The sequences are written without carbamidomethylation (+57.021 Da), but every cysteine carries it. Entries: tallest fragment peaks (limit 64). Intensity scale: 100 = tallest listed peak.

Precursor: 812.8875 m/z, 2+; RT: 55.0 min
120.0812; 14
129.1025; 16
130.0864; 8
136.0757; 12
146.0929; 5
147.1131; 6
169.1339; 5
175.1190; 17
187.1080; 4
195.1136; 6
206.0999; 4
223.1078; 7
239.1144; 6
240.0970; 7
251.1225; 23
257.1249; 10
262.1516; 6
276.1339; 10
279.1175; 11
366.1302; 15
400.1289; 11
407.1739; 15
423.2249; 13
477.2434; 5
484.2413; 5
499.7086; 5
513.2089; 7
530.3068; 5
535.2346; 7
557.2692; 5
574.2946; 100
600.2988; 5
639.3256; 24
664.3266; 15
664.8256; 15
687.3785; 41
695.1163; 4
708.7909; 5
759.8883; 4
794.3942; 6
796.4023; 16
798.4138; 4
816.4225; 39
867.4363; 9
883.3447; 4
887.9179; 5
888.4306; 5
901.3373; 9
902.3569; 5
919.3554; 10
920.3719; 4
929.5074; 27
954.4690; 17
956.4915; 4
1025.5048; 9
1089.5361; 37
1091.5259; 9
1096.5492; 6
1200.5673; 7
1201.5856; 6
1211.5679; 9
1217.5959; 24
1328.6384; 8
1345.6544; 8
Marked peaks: y1 +R (175.1190) | y2 +S (262.1516) | y4 +SQ (477.2434) | y5 +P (574.2946) | y6 +L (687.3785) | y7 +E (816.4225) | y8 +L (929.5074) | y9 +C (1089.5361) | y10 +Q (1217.5959) | y11 +Q (1345.6544) | b2 +MF (279.1175) | b3 +Q (407.1739) | b4 +Q (535.2346) | y5-NH3 (557.2692) | y7-H2O (798.4138) | y10-NH3 (1200.5673) | y10-H2O²⁺ (600.2988) | y11-NH3 (1328.6384) | y11-H2O²⁺ (664.3266) | b7-NH3 (920.3719) | a2 (251.1225) | internal-QQ (257.1249) | internal-FQ (276.1339) | imm F (120.0812) | y11-H2O²⁺ iso1 (664.8256)
Putative peptide: MFQQCLELPSQSR selected as M+1, 0.90
Molecular formula: C68H110N20O22S2; Theoretical neutral mass: 1622.7545 Da; Explained intensity: 59%; Cleavages seen: 10 of 12; Neutral mass: 1623.760 Da (M+1 peak); Order taken from the database: M1-F2, S10-Q11

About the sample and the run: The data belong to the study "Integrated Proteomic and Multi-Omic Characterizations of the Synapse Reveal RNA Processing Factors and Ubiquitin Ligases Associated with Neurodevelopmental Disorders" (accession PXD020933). The study's record names Homo sapiens and Mus musculus. Conditions of this sample: strain: hiPSC-derived induced neurons; material: induced neurons; time: 3 weeks; extract: postsynaptic density fraction. Proteins were subjected to digestion with trypsin. Fragmentation was carried out by HCD, with Q Exactive as the instrument.